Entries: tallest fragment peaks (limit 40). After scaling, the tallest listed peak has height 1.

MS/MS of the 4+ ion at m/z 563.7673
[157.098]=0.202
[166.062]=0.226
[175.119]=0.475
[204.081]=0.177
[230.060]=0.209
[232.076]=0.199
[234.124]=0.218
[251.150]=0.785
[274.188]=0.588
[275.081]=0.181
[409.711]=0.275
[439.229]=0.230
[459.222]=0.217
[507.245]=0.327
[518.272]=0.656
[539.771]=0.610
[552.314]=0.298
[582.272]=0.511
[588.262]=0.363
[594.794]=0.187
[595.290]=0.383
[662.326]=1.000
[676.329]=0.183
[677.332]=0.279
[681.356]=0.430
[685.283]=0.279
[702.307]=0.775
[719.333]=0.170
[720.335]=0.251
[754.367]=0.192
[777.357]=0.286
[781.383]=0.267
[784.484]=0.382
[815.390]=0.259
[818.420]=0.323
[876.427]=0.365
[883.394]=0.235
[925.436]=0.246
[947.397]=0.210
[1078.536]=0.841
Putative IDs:
#1 KGGSEENLC[+57.0215]AQPYHEIYTR: near certain
PTMs: carbamidomethylation on C9
Calculated mass: 2251.0328 Da
Mass error: +3.2 ppm
Matched intensity: 48%
From protein: Lymphocyte antigen 75 (Ly75, Q60767)
Peaks accounted for: {"175.12": "y(1)", "204.08": "int(C[+57.0215]A-CO)", "232.08": "int(C[+57.0215]A)", "409.71": "y(6)++", "439.23": "y(3)", "459.22": "b(5)", "507.25": "int(EIYT)", "539.77": "y(8)++", "552.31": "y(4)", "588.26": "b(6)", "594.79": "y(9)-H2O++", "595.29": "y(9)-NH3++", "681.36": "y(5)", "685.28": "b(7)-NH3", "702.31": "b(7)", "719.33": "y(11)++", "815.39": "b(8)", "818.42": "y(6)", "1078.54": "y(8)"}

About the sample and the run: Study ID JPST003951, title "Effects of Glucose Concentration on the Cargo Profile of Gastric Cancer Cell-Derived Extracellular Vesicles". Derived from Mus musculus. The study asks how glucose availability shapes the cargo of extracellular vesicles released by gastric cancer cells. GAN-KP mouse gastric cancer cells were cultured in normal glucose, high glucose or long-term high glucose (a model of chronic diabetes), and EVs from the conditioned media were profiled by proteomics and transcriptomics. Sample conditions: strain: GAN-KP gastric cancer cells; material: extracellular vesicles from conditioned medium. The digesting enzyme was trypsin. Instrument for these spectra: Q Exactive.